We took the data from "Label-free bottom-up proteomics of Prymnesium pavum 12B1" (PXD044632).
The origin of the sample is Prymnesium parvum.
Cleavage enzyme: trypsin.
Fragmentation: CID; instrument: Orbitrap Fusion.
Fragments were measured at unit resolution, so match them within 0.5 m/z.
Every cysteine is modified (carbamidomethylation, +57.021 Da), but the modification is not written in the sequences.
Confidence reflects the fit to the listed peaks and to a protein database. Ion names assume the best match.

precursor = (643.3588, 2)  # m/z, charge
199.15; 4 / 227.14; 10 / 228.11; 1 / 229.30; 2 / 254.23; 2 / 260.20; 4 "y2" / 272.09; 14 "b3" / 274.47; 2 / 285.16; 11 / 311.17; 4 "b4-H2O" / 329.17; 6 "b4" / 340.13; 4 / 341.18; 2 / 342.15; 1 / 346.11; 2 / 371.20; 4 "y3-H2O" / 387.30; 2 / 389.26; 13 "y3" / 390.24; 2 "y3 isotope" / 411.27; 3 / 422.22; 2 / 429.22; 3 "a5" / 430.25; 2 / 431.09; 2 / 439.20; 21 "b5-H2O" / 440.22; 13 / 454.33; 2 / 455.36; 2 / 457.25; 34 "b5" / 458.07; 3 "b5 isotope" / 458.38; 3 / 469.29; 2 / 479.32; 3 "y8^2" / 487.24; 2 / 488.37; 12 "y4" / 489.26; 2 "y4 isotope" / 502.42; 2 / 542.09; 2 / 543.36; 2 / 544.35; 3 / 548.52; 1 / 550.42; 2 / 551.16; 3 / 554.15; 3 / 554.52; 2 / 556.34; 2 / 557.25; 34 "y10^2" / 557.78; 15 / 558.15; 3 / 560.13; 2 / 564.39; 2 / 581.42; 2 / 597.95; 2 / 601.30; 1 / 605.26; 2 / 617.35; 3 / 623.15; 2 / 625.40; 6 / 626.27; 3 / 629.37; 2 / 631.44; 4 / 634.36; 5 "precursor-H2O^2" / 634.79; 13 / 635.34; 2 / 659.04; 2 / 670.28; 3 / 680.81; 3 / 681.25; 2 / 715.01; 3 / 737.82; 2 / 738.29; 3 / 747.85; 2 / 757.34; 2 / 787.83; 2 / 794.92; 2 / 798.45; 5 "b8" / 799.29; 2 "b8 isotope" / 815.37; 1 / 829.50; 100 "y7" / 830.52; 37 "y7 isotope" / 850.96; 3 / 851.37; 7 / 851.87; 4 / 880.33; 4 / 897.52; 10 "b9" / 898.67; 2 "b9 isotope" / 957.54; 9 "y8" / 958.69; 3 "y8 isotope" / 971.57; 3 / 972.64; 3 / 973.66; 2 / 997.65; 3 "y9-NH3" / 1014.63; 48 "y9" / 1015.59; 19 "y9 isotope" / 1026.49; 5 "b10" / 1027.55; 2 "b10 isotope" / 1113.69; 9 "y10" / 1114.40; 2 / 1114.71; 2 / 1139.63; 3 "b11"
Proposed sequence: TAVGQPMLVELK (near certain, 99%)
Bond coverage: 8 of 11; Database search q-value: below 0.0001; Protein's organism: Prymnesium parvum; Measured neutral mass: 1284.703 Da